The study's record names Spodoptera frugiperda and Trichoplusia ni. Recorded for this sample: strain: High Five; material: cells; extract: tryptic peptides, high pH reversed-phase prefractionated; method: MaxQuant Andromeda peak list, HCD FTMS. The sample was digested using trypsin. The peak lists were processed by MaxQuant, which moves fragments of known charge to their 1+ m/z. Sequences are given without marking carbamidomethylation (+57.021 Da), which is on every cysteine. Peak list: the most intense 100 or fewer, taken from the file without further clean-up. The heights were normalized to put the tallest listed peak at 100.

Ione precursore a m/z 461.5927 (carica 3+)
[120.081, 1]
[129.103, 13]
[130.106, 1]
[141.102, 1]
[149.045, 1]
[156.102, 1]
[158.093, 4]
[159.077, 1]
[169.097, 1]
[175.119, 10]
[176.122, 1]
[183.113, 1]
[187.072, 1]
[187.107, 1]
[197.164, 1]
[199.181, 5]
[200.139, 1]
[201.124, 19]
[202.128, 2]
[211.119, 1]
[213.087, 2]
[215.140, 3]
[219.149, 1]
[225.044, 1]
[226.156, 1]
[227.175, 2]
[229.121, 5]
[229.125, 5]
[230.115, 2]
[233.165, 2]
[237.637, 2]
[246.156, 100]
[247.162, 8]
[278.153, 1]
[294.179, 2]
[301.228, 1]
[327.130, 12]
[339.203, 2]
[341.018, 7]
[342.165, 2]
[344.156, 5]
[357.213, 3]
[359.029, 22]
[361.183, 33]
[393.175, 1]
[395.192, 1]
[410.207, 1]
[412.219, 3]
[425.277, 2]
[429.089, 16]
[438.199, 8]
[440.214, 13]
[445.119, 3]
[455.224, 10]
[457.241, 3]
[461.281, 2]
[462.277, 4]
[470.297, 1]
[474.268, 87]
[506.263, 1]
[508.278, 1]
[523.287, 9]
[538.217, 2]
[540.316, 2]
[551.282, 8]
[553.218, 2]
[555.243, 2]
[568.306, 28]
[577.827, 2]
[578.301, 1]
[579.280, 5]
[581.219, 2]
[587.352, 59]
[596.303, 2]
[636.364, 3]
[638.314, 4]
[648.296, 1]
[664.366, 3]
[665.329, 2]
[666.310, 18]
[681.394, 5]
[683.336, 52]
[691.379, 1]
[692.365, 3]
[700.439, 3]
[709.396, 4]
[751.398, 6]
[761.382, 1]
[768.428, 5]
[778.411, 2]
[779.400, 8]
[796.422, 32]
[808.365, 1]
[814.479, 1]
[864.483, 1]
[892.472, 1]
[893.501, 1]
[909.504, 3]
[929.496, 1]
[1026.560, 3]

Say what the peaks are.
mz,ion
175.119,y1 +R
246.156,y2 +A
361.183,y3 +D
474.268,y4 +L
237.637,y4^2+
587.352,y5 +L
294.179,y5^2+
700.439,y6 +L
814.479,y7 +N
1026.560,y9 +PD
577.827,y10^2+ +K
229.121,b2 +DI
357.213,b3 +K
683.336,b6 +PDN
796.422,b7 +L
909.504,b8 +L
158.093,y1-17
344.156,y3-17
457.241,y4-17
339.203,b3-18
551.282,b5-18
665.329,b6-18
666.310,b6-17
778.411,b7-18
779.400,b7-17
892.472,b8-17
201.124,a2
768.428,a7
159.077,int DA-28
187.072,int DA
199.181,int LL-28
213.087,int PD
226.156,int KP
227.175,int LL
327.130,int PDN
440.214,int PDNL
455.224,int KPDN
176.122,y1 isotope
202.128,a2 isotope
247.162,y2 isotope

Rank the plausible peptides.
DIKPDNLLLDAR (confident)